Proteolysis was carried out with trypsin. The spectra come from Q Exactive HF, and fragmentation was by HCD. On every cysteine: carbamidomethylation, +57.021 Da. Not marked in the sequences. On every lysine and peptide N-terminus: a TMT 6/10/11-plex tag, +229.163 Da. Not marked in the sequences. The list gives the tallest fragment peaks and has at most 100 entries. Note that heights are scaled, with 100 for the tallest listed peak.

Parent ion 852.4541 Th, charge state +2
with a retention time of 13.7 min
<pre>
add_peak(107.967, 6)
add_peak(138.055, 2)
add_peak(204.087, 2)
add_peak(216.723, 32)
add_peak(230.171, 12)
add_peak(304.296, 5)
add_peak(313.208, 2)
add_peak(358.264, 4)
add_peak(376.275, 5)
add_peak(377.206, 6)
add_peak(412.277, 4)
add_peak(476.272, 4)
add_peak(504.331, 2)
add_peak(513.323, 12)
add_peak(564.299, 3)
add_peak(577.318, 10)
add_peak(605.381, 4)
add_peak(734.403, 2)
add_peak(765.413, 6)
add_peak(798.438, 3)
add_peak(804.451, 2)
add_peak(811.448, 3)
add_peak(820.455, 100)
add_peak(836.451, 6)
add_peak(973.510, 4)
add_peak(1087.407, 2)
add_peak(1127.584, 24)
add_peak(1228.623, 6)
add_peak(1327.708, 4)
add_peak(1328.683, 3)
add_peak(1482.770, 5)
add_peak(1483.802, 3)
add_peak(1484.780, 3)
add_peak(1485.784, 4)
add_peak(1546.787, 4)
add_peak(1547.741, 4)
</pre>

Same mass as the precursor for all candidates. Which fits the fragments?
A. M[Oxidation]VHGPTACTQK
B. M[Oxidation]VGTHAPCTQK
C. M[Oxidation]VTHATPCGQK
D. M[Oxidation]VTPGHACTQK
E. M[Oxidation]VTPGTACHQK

D
Number of matched b and y ions: 9 for A, 8 for B, 9 for C, 13 for D and 10 for E.

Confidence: 0.99
Peak assignments: intact tag 230.171 | y1-H2O 358.264 | y1 376.275 | b1 377.206 | b2-CH4SO 412.277 | b2 476.272 | y2 504.331 | b3-CH4SO 513.323 | y8 2+ 564.299 | b3 577.318 | y3 605.381 | y4 765.413 | b6-CH4SO 804.451 | p-CH4SO 2+ 820.455 | y5 836.451 | y6 973.510 | y8 1127.584 | y9 1228.623 | y10 1327.708